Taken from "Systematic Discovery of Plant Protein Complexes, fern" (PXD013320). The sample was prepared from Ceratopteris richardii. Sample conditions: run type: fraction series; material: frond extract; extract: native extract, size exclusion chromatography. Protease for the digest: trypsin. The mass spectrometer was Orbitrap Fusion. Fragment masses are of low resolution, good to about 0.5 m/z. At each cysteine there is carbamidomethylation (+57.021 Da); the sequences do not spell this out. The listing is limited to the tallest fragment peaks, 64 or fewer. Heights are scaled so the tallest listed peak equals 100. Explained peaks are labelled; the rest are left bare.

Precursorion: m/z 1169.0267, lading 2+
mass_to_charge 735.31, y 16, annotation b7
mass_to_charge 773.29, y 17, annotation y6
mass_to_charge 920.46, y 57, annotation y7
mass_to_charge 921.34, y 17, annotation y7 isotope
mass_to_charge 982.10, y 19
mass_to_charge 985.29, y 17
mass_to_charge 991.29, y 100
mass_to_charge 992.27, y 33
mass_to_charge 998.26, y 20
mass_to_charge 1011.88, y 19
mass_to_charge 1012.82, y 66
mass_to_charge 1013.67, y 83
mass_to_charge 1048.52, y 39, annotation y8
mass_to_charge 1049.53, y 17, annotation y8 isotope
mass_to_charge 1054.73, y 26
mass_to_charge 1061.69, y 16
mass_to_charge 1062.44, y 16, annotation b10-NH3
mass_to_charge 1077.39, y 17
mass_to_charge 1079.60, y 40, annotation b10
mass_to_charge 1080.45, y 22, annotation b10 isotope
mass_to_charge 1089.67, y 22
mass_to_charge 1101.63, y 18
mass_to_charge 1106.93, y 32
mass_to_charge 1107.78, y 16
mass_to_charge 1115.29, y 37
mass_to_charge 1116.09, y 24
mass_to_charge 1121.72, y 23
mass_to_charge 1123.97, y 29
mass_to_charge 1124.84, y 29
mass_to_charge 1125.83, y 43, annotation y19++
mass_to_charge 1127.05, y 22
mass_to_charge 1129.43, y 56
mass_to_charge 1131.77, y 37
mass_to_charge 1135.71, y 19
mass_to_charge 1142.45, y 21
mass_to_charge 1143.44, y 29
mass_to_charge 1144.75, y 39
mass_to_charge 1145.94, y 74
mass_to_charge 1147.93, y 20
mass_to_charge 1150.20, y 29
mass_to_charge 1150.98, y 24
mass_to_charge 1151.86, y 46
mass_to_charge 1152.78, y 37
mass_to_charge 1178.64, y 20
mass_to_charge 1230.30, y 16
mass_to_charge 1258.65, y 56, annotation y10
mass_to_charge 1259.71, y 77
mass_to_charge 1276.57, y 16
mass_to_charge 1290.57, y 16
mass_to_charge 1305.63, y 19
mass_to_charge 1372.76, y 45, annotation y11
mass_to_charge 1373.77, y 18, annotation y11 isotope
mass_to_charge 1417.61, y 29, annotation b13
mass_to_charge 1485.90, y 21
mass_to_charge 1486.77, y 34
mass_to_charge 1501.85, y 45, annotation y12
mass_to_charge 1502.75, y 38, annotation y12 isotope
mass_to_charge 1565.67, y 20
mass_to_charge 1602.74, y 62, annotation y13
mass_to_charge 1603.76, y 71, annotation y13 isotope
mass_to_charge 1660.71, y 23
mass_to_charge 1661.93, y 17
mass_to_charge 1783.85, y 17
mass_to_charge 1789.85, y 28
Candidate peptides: {"SGFEGAWTENPLQFDNSYFK": 0.90}
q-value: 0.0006
Observed mass: 2336.039 Da
Order not shown by the fragments: G2-W7, P11-L12, D15-K20